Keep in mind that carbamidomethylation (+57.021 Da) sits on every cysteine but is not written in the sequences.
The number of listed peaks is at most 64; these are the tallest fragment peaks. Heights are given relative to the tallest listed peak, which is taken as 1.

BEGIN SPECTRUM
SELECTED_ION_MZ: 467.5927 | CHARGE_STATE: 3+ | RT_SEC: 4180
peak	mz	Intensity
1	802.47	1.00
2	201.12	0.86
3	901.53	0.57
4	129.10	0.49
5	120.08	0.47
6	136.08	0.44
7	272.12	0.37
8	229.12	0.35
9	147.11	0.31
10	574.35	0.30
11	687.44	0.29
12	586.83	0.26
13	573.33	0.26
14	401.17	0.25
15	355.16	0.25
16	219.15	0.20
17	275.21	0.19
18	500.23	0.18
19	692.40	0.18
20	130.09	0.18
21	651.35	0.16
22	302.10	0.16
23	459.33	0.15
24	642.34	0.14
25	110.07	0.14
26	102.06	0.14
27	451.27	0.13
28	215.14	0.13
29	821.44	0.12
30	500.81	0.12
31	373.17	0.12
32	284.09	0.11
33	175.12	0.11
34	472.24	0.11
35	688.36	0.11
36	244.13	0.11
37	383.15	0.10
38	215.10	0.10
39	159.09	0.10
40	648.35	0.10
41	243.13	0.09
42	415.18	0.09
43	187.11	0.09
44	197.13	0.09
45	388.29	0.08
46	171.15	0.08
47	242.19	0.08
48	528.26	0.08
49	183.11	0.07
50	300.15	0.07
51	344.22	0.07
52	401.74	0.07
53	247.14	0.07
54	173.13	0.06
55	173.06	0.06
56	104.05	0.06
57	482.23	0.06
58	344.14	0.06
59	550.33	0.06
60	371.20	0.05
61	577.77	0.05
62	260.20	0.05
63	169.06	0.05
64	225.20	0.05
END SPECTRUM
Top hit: VEGDVVDLDALKK (0.99)
PTMs: none | Elemental formula: C61H105N15O22 | Calculated mass: 1399.7559 Da | Error: +0.3 ppm | Share of listed intensity explained: 68% | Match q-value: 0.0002 | Source protein: Large ribosomal subunit protein uL15 (rplO, A0A9E4N5J7) | Residues whose order the peaks leave open: G3-D4
Explained peaks: 147.11 y1; 275.21 y2; 388.29 y3; 459.33 y4; 574.35 y5; 687.44 y6; 344.22 y6(2+); 802.47 y7; 401.74 y7(2+); 901.53 y8; 451.27 y8(2+); 500.81 y9(2+); 586.83 y11(2+); 651.35 y12(2+); 229.12 b2; 401.17 b4; 500.23 b5; 129.10 y1-18; 130.09 y1-17; 642.34 y12-18(2+); 383.15 b4-18; 482.23 b5-18; 201.12 a2; 373.17 a4; 472.24 a5; 173.06 int. GD; 187.11 int. DV-28; 215.10 int. DV; 242.19 int. LK; 272.12 int. GDV; 284.09 int. EGD-18; 300.15 int. LDA; 302.10 int. EGD; 344.14 int. DLD; 415.18 int. DLDA; 102.06 imm. E

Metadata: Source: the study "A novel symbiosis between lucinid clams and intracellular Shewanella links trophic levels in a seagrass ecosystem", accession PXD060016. Proteins were cut into peptides with trypsin. Fragment spectra were generated by HCD and measured on Q Exactive HF.